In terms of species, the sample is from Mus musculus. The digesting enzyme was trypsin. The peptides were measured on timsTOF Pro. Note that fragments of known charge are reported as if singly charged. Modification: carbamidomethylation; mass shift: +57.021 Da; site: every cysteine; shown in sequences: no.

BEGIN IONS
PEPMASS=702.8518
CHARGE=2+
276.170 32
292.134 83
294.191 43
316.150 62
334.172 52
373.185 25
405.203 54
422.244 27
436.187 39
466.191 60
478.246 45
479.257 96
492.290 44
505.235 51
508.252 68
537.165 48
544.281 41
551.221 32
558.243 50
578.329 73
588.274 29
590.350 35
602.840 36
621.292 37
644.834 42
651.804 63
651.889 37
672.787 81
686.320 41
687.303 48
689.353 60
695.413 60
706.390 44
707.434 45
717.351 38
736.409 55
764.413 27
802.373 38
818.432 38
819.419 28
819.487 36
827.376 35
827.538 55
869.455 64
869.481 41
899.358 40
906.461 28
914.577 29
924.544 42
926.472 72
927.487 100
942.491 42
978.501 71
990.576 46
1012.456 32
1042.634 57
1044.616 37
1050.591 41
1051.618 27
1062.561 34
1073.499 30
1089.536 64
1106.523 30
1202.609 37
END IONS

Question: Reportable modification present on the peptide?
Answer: Modifications to report: none.

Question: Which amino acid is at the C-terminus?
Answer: Lysine, i.e. K.

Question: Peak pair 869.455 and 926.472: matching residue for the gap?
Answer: The spacing of 57.017 matches glycine (G), whose residue mass is 57.021.

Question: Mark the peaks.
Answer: y2-H2O 276.170, y3 422.244, y4 479.257, y5 578.329, y6-NH3 689.353, y6 706.390, b7 827.376, y7 869.455, y8 926.472, y9 1089.536, y10 1202.609

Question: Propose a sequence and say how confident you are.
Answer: AMLYGYQVGQFK, firm, 99%

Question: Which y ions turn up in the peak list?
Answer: y3, y4, y5, y6, y7, y8, y9 and y10.

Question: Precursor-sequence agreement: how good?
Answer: The calculated m/z is 702.8527, so the error is -1.2 ppm.

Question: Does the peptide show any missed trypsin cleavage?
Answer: The peptide contains none.

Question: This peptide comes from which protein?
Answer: Serine beta-lactamase-like protein LACTB, mitochondrial (Lactb, Q9EP89), residues 417 to 428.